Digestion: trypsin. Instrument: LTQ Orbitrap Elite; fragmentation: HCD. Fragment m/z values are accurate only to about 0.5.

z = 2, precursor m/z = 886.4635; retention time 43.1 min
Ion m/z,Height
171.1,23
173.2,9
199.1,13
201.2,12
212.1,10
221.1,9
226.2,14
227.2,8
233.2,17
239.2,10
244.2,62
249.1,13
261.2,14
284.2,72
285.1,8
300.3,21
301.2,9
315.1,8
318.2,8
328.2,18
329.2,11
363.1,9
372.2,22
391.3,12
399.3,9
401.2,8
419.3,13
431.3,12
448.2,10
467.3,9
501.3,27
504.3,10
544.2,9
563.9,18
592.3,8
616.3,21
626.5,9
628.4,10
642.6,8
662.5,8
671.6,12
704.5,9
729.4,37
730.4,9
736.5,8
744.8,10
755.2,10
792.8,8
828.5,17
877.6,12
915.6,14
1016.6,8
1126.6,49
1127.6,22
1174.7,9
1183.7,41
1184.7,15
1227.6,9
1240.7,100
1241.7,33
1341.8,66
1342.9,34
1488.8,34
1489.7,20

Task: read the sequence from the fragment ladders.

The precursor ion (m/z 886.4635, charge 2+) has a neutral mass of 1770.912 Da.

y series read C-terminus first; origin at water plus a proton (19.018):
y2 244.2: +225.2 = possibly K/Q + P (order not shown)
y3 315.1: +70.9 = A
y4 372.2: +57.1 = G
y5 501.3: +129.1 = E
y6 616.3: +115.0 = D
y7 729.4: +113.1 = L/I
y8 828.5: +99.1 = V
y9 915.6: +87.1 = S
y11 1126.6: +211.0 = possibly N + P (order not shown)
y12 1183.7: +57.1 = G
y13 1240.7: +57.0 = G
y14 1341.8: +101.1 = T
y15 1488.8: +147.0 = F
What remains between the final y ion and the whole peptide (MH+)? 283.1 = possibly P + W (order not shown)

b series read N-terminus first; origin at a proton (1.007):
b2 171.1: +170.1 = possibly A + V, or G + L/I (order not shown)
b3 284.2: +113.1 = L/I
b4 431.3: +147.1 = F

So far the sequence reads (170.1 Da)LFTGG(211.0 Da)SVLDEGA(225.2 Da), with masses in place of the unread parts. I and L are not distinguished.

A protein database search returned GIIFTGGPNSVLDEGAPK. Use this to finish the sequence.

Gap 170.1 -> GI (170.106)
Gap 211.0 -> PN (211.096)
Gap 225.2 -> PK (225.148)
Total: 1770.915 Da calculated, 1770.912 Da from the precursor.

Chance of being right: 99%
Explained peaks: 171.1 (b2) | 226.2 (y2-H2O) | 244.2 (y2) | 284.2 (b3) | 315.1 (y3) | 372.2 (y4) | 431.3 (b4) | 501.3 (y5) | 504.3 (a5) | 563.9 (y11 2+) | 592.3 (y12 2+) | 616.3 (y6) | 628.4 (b7-H2O) | 662.5 (y14-H2O 2+) | 671.6 (y14 2+) | 729.4 (y7) | 730.4 (y7 isotope) | 828.5 (y8) | 877.6 (parent-H2O 2+) | 915.6 (y9) | 1126.6 (y11) | 1127.6 (y11 isotope) | 1183.7 (y12) | 1184.7 (y12 isotope) | 1240.7 (y13) | 1241.7 (y13 isotope) | 1341.8 (y14) | 1342.9 (y14 isotope) | 1488.8 (y15) | 1489.7 (y15 isotope)